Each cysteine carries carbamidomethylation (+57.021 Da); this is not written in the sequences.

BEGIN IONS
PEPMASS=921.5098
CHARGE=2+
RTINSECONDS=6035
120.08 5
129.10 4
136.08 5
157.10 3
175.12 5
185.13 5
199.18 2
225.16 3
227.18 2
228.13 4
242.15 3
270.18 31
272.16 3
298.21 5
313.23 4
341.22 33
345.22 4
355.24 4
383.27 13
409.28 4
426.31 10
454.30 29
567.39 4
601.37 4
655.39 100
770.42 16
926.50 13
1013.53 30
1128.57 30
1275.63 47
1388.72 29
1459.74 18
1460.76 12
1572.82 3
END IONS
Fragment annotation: [(655.39, "y7"), (1275.63, "y13"), (270.18, "b3"), (1013.53, "y11"), (1128.57, "y12"), (454.30, "b5"), (1388.72, "y14"), (770.42, "y8"), (383.27, "b4"), (926.50, "y10"), (426.31, "a5"), (175.12, "y1"), (185.13, "IA internal"), (298.21, "IIA internal"), (120.08, "immonium F"), (129.10, "a2"), (567.39, "b6"), (345.22, "y3"), (157.10, "b2"), (1572.82, "y16"), (242.15, "AGL internal"), (199.18, "II-CO internal"), (227.18, "II internal")]
Suggested sequence: GVIIAIFDSGVDPAAAGLR
Match confidence: 0.99
Mods: none
Formula: C83H136N22O25
Precursor mass error: +0.2 ppm
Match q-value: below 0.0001
Source protein: Tripeptidyl-peptidase 2 (LOC101250292, A0A494G9Z3)
Location: 87-105

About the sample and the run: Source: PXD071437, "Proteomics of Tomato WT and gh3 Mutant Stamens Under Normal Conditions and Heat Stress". The material is from Solanum lycopersicum. Recorded for this sample: strain: Micro-Tom; material: stamens from 10 mm floral buds. The sample was digested using trypsin. Mass spectrometer used: Q Exactive.